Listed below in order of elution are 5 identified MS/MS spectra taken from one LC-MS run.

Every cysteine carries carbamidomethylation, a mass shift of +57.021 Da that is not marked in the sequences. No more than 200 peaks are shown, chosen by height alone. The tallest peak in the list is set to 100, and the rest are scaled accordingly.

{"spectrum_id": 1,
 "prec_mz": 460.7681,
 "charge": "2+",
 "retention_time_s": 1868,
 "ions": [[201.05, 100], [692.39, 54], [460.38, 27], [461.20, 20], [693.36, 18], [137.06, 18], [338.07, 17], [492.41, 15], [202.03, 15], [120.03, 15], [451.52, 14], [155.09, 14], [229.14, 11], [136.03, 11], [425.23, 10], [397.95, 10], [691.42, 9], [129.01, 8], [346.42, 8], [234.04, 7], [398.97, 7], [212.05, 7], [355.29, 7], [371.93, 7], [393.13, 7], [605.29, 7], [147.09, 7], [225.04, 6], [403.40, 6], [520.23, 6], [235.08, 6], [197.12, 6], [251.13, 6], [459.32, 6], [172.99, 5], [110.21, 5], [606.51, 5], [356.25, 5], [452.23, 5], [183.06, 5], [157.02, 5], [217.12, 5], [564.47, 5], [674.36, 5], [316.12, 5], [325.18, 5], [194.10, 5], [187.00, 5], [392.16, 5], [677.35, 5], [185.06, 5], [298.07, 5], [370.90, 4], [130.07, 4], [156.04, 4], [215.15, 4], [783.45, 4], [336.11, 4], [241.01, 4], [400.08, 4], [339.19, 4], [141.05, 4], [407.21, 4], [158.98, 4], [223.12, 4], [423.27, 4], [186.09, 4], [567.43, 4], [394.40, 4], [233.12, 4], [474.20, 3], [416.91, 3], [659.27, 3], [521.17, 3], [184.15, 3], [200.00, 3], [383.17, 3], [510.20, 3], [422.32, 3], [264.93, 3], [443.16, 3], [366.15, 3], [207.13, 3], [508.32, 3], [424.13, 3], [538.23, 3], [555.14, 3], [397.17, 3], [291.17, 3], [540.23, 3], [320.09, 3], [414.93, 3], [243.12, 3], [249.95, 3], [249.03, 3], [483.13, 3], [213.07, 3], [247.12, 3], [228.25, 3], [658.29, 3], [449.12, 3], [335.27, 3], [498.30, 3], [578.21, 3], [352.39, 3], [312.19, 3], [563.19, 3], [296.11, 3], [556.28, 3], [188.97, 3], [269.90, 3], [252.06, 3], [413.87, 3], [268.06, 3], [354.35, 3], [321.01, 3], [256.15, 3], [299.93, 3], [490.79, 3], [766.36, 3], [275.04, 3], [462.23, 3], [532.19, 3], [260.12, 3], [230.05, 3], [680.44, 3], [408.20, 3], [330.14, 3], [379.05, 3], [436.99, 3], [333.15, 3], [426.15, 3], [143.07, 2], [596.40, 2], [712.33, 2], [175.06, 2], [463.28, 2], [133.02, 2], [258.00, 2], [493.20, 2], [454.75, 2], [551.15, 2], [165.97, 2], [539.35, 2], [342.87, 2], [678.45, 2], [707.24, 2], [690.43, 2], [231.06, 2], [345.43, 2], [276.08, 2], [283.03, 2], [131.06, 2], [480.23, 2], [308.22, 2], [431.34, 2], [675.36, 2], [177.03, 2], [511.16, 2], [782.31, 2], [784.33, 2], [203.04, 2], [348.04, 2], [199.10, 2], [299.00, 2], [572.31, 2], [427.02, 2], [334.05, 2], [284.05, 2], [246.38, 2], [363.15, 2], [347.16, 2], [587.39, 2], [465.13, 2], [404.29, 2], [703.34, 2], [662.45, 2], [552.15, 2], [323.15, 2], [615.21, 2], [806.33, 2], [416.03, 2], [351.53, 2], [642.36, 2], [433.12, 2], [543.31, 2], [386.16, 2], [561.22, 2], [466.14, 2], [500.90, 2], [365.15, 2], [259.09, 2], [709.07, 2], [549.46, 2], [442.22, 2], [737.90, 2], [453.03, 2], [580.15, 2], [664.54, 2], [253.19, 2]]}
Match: DISLHSLK(+8), very strong
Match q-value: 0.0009; Neutral mass: 919.522 Da
Matched peaks:
| m/z | ion |
|---|---|
| 155.09 | y1 |
| 355.29 | y3 |
| 492.41 | y4 |
| 692.39 | y6 |
| 229.14 | b2 |
| 316.12 | b3 |
| 137.06 | y1-H2O |
| 201.05 | a2 |
| 693.36 | y6 isotope |

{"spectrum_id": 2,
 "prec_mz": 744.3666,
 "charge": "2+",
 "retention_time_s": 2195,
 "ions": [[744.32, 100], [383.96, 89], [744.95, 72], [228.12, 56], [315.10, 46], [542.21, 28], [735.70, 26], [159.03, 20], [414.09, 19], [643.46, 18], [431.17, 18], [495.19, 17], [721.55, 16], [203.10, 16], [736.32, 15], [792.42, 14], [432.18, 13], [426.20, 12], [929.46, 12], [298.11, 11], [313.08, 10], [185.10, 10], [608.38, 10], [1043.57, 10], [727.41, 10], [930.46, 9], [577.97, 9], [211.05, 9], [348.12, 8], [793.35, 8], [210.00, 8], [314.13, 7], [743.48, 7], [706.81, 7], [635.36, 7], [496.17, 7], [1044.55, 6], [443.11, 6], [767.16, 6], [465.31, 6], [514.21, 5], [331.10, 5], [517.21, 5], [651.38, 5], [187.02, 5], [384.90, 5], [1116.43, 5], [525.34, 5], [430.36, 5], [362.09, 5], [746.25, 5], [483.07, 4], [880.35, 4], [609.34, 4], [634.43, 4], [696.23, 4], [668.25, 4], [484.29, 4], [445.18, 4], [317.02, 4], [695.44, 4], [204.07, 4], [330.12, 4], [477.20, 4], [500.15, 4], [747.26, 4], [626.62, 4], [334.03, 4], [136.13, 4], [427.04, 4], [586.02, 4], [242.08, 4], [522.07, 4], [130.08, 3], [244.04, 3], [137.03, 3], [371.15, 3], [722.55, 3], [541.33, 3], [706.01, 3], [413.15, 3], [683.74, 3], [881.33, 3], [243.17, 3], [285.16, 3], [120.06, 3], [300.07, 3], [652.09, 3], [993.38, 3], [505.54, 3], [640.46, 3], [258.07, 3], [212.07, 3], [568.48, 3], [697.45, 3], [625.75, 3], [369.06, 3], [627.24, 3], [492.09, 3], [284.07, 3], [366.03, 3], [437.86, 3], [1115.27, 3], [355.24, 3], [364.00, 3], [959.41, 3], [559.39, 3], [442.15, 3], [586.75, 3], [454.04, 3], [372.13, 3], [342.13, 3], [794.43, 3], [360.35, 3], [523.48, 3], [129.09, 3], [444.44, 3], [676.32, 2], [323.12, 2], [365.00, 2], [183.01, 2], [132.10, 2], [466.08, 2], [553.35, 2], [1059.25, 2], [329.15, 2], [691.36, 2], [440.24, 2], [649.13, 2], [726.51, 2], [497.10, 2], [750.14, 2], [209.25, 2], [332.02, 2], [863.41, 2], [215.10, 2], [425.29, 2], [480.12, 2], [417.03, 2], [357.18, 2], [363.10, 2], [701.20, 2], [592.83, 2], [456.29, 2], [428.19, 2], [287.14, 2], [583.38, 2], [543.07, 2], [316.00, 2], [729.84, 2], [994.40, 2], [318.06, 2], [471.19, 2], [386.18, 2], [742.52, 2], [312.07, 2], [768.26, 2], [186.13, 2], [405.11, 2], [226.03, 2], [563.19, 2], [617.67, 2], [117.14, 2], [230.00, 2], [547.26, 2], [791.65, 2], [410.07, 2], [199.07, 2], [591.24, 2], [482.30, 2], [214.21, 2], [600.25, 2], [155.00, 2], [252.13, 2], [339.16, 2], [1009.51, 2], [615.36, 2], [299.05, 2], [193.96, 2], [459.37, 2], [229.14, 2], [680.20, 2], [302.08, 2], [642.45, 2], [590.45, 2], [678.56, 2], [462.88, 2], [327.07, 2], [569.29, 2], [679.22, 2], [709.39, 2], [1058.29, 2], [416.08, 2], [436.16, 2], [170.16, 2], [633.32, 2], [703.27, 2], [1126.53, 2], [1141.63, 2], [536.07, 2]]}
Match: SDNQNHALIFYR(+10), very strong
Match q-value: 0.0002; Neutral mass: 1486.719 Da
Matched peaks:
| m/z | ion |
|---|---|
| 185.10 | y1 |
| 348.12 | y2 |
| 495.19 | y3 |
| 608.38 | y4 |
| 721.55 | y5 |
| 792.42 | y6 |
| 929.46 | y7 |
| 1043.57 | y8 |
| 203.10 | b2 |
| 445.18 | b4 |
| 696.23 | b6 |
| 383.96 | b7 2+ |
| 880.35 | b8 |
| 300.07 | b3-NH3 |
| 542.21 | b5-NH3 |
| 679.22 | b6-NH3 |
| 643.46 | y10 2+ or b11-H2O 2+ |
| 736.32 | precursor-NH3 2+ |
| 120.06 | imm F |
| 136.13 | imm Y |
| 496.17 | y3 isotope |
| 543.07 | b5-NH3 isotope |
| 609.34 | y4 isotope |
| 722.55 | y5 isotope |
| 793.35 | y6 isotope |
| 881.33 | b8 isotope |
| 1044.55 | y8 isotope |

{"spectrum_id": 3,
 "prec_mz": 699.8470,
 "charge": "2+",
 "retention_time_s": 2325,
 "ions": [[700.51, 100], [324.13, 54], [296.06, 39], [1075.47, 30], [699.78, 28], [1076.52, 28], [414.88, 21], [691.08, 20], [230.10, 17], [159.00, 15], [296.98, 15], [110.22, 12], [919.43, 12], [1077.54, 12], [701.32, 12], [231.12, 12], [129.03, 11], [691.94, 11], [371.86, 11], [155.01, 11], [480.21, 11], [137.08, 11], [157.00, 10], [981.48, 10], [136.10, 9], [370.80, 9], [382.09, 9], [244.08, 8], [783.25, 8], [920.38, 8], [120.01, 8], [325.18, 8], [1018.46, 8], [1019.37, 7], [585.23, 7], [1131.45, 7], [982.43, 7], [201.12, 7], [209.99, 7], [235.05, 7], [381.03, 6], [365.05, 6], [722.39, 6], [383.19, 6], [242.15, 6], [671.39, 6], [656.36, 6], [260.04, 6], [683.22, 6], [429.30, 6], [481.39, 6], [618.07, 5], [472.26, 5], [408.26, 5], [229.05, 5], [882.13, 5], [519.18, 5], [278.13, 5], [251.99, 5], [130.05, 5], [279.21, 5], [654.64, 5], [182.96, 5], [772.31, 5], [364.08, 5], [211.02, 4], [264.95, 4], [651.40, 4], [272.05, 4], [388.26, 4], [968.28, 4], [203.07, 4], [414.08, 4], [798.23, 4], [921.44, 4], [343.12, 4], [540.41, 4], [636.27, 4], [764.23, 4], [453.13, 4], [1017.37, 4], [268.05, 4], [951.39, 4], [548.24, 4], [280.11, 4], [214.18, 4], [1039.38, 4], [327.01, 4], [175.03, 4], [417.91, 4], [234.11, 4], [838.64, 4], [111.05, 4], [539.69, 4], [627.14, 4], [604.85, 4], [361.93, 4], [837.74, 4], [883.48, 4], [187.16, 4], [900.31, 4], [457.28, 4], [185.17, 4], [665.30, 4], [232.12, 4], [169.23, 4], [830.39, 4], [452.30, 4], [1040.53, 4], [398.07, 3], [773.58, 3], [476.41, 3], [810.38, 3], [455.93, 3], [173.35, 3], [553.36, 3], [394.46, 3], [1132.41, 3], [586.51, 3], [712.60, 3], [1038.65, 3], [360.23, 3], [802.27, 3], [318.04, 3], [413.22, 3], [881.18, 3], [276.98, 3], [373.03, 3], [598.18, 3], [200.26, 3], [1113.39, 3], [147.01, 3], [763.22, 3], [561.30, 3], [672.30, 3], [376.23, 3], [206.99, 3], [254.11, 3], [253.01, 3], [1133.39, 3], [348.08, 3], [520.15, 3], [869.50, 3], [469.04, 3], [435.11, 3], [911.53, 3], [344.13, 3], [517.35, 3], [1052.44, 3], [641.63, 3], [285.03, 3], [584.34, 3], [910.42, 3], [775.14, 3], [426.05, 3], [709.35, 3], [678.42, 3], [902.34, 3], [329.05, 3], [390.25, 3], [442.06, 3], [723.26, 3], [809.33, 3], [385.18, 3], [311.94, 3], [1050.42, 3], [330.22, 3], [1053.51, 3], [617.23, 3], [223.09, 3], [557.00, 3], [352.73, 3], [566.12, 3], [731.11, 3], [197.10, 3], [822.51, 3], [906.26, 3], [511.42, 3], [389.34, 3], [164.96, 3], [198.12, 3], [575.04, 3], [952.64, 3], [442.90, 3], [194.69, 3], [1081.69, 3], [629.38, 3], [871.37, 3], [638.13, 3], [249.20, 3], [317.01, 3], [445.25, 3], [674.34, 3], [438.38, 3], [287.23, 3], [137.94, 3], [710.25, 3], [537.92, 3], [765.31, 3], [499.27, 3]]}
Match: HWGVFTSSDNLK(+8), very strong
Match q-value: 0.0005; Neutral mass: 1397.679 Da
Matched peaks:
| m/z | ion |
|---|---|
| 155.01 | y1 |
| 382.09 | y3 |
| 584.34 | y5 |
| 671.39 | y6 |
| 772.31 | y7 |
| 919.43 | y8 |
| 1018.46 | y9 |
| 1075.47 | y10 |
| 324.13 | b2 |
| 381.03 | b3 |
| 480.21 | b4 |
| 1017.37 | b9 |
| 1131.45 | b10 |
| 137.08 | y1-H2O |
| 296.06 | a2 |
| 691.08 | precursor-H2O 2+ |
| 120.01 | imm F |
| 159.00 | imm W |
| 672.30 | y6 isotope |
| 920.38 | y8 isotope |
| 1132.41 | b10 isotope |

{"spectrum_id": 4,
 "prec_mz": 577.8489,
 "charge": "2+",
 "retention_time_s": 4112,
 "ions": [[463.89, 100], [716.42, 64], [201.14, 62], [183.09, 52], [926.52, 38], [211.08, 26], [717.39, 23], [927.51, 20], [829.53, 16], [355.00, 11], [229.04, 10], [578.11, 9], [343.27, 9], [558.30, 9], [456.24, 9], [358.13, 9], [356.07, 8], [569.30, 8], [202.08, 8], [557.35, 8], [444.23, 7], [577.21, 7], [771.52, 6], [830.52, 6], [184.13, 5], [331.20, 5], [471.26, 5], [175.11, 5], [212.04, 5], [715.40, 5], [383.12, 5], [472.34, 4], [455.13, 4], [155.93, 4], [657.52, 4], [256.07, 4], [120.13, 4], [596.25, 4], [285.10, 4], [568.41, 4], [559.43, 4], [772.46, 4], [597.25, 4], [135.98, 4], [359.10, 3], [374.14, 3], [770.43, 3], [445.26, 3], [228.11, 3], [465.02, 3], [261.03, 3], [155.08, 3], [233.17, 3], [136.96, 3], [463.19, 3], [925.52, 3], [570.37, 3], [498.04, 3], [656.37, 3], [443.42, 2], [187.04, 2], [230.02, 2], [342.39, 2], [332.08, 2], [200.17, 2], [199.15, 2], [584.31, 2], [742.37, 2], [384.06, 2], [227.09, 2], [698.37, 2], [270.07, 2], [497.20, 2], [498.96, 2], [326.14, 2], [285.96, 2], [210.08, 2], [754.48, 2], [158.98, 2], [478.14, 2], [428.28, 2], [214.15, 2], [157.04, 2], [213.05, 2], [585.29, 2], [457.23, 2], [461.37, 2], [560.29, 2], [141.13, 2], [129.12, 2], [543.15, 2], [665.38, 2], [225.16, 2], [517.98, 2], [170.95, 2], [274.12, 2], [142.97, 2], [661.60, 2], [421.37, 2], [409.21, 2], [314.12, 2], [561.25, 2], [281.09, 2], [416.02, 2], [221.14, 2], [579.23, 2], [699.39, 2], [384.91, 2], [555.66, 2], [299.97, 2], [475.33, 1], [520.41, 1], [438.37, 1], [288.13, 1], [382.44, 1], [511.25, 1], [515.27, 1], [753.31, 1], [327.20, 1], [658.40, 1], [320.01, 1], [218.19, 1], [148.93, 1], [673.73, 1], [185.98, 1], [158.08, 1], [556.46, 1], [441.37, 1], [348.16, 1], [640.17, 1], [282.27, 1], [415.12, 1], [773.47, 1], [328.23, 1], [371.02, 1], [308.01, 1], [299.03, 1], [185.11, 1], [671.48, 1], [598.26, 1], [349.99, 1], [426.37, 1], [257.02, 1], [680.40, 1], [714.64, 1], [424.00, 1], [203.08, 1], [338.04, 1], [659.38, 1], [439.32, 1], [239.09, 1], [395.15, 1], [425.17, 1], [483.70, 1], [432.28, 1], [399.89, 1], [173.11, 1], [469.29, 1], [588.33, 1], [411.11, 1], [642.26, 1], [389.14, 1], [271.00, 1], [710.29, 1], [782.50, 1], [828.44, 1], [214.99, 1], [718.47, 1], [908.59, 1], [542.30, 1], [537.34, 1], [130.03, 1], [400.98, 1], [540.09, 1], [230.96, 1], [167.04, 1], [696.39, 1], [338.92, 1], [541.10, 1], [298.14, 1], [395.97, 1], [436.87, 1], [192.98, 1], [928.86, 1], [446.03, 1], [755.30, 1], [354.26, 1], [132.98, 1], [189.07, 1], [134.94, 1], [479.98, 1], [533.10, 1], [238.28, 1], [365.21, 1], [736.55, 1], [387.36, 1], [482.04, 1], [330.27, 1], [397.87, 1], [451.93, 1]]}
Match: DIPIFILSTK(+8), very strong
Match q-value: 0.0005; Neutral mass: 1153.683 Da
Matched peaks:
| m/z | ion |
|---|---|
| 155.08 | y1 |
| 256.07 | y2 |
| 343.27 | y3 |
| 456.24 | y4 |
| 569.30 | y5 |
| 716.42 | y6 |
| 829.53 | y7 |
| 926.52 | y8 |
| 463.89 | y8 2+ |
| 229.04 | b2 |
| 698.37 | y6-H2O |
| 211.08 | b2-H2O |
| 201.14 | a2 |
| 558.30 | a5 |
| 120.13 | imm F |
| 457.23 | y4 isotope |
| 570.37 | y5 isotope |
| 717.39 | y6 isotope |
| 830.52 | y7 isotope |
| 927.51 | y8 isotope |

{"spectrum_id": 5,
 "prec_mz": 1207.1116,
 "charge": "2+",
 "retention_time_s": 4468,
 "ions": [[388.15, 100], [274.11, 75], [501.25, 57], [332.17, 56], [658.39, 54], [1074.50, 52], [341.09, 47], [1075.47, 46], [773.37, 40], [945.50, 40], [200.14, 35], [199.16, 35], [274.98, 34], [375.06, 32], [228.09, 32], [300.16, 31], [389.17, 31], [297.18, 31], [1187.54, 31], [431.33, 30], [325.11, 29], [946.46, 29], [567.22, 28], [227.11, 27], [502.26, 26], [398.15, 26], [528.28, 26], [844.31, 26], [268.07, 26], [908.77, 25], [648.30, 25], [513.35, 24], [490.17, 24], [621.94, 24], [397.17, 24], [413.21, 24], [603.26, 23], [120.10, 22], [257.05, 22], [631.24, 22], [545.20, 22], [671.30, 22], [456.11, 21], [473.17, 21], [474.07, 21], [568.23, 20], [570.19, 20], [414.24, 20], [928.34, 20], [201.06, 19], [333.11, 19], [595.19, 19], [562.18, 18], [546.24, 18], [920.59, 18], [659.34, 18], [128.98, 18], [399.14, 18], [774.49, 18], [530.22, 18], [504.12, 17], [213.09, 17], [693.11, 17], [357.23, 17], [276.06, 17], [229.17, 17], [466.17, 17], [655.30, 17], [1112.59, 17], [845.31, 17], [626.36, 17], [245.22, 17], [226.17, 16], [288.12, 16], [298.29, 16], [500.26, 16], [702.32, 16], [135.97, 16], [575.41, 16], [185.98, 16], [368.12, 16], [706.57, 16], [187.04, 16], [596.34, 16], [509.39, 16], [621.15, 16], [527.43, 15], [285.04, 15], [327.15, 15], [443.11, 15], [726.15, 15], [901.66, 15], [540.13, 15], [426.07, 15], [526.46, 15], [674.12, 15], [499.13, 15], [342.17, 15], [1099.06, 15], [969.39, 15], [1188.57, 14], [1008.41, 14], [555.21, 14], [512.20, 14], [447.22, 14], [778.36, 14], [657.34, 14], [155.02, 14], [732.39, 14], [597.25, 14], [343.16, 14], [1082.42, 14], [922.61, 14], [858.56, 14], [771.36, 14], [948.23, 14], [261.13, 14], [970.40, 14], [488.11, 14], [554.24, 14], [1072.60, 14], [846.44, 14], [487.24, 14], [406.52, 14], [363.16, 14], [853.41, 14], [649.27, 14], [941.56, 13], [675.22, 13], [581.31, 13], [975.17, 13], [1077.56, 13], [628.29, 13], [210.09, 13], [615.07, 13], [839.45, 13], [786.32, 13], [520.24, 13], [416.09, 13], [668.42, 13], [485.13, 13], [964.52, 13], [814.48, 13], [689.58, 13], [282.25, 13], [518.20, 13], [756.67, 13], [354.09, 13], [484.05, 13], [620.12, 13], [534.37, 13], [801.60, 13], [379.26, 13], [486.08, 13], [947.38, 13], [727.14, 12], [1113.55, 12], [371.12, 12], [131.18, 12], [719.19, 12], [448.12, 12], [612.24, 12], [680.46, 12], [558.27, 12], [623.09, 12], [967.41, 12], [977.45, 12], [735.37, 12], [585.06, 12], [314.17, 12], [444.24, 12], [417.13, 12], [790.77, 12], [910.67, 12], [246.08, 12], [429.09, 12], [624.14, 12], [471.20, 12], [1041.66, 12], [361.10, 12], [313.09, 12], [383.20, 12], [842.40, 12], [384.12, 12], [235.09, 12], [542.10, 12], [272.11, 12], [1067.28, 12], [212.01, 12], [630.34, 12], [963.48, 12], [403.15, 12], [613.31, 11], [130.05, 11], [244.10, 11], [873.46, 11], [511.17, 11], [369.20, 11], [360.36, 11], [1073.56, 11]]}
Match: LCNIFSTEFILETADLNVGQK isolated at M+1, very strong
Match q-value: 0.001; Neutral mass: 2412.209 Da (M+1 peak)
Matched peaks:
| m/z | ion |
|---|---|
| 332.17 | y3 |
| 431.33 | y4 |
| 545.20 | y5 |
| 658.39 | y6 |
| 773.37 | y7 |
| 945.50 | y9 |
| 1074.50 | y10 |
| 1187.54 | y11 |
| 274.11 | b2 |
| 388.15 | b3 |
| 501.25 | b4 |
| 648.30 | b5 |
| 735.37 | b6 |
| 1112.59 | b9 |
| 314.17 | y3-H2O |
| 413.21 | y4-H2O |
| 371.12 | b3-NH3 |
| 630.34 | b5-H2O |
| 631.24 | b5-NH3 |
| 120.10 | imm F |
| 389.17 | b3 isotope |
| 649.27 | b5 isotope |
| 659.34 | y6 isotope |
| 774.49 | y7 isotope |
| 946.46 | y9 isotope |
| 1113.55 | b9 isotope |
| 1188.57 | y11 isotope |

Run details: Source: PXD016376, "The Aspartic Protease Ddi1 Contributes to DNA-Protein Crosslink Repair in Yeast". Source species: Saccharomyces cerevisiae. Experimental condition: material: chromatin fraction. For digestion, trypsin was used. Data were collected with HCD fragmentation on Orbitrap Fusion. Low-resolution MS/MS; allow 0.5 m/z on fragment masses.